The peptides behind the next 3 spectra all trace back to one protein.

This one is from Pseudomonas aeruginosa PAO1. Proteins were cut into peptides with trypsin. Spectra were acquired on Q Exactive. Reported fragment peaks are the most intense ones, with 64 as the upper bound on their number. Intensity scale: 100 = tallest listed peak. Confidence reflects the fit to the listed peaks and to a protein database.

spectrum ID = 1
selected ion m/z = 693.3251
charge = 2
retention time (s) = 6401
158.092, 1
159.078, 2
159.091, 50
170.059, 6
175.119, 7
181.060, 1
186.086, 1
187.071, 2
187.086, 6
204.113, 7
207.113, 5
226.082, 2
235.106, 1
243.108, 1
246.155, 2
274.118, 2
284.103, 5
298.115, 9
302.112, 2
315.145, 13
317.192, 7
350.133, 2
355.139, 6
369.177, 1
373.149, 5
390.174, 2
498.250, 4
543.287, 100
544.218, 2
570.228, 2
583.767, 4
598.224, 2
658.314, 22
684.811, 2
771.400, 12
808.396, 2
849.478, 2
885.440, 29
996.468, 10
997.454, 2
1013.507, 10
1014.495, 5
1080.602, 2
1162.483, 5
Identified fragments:
y5: 543.287
imm W: 159.091
y8: 885.440
y6: 658.314
int(WQ): 315.145
y7: 771.400
y9-NH3: 996.468
y9: 1013.507
y3: 317.192
y1: 175.119
b3-H2O: 355.139
b3: 373.149
y9-H2O^2+: 498.250
a2: 159.078
int(DW): 302.112
int(DW-CO): 274.118
y2: 246.155
int(DWQN): 544.218
b2: 187.071
prec-NH3^2+: 684.811
b5-NH3: 598.224
y1-NH3: 158.092
int(QN): 243.108
int(PEAA): 369.177
Best hit: ADWQNLDPEAAR
Reliability: confident, 99%
Could also be: none found

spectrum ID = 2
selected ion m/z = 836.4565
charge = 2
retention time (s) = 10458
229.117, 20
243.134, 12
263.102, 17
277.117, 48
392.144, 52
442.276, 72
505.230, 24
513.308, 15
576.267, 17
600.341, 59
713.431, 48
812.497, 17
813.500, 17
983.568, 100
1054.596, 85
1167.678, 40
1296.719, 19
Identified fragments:
y10: 983.568
y11: 1054.596
y4: 442.276
y6: 600.341
int(DFE): 392.144
y7: 713.431
int(FE): 277.117
y12: 1167.678
b4: 505.230
b2: 229.117
y13: 1296.719
y8 M+1: 813.500
y8: 812.497
int(DF): 263.102
y5: 513.308
int(EL): 243.134
Best hit: IDFELAGNVLSAPIGR
Reliability: confident, 99%
Could also be: none found

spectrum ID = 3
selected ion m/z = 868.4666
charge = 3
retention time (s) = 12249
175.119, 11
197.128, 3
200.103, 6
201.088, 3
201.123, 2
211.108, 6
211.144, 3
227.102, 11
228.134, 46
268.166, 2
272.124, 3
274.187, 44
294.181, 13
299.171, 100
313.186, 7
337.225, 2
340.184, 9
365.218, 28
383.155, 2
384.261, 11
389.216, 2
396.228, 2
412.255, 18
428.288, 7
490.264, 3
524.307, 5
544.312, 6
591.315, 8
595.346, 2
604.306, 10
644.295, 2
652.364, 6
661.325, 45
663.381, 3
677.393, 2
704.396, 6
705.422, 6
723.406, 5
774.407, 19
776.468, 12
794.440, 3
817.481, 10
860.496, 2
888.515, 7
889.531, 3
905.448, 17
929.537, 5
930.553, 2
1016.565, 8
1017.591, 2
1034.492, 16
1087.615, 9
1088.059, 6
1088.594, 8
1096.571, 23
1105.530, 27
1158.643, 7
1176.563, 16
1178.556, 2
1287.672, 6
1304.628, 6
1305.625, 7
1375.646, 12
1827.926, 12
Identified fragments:
b3: 299.171
b2: 228.134
y6: 661.325
y2: 274.187
int(PPVA): 365.218
y10: 1105.530
y21^2+: 1096.571
y7: 774.407
b4: 412.255
y8: 905.448
y9: 1034.492
y11: 1176.563
int(PPV): 294.181
y17: 1827.926
b8: 776.468
y13: 1375.646
y1: 175.119
a4: 384.261
int(PE): 227.102
y5: 604.306
int(PEL): 340.184
int(PPVAPE): 591.315
y12 M+1: 1305.625
int(QAL): 313.186
int(QA): 200.103
int(PELLAQ): 652.364
b7: 705.422
y12: 1304.628
b2-NH3: 211.108
y21-NH3^2+: 1088.059
int(PELLA): 524.307
int(AE): 201.088
y4: 490.264
int(LP): 211.144
int(PV): 197.128
int(AAE): 272.124
y3: 389.216
int(PVA): 268.166
y6-NH3: 644.295
Best hit: VQALPPVAPELLAQAAEMLGNTDVR
Reliability: confident, 99%
Could also be: none found

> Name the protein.
Ribonuclease R (rnr, Q9HUM7).

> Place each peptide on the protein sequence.
ADWQNLDPEAAR (2-13), IDFELAGNVLSAPIGR (737-752), VQALPPVAPELLAQAAEMLGNTDVR (800-824).

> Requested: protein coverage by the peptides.
Sequence coverage: 53/904 residues, 6%.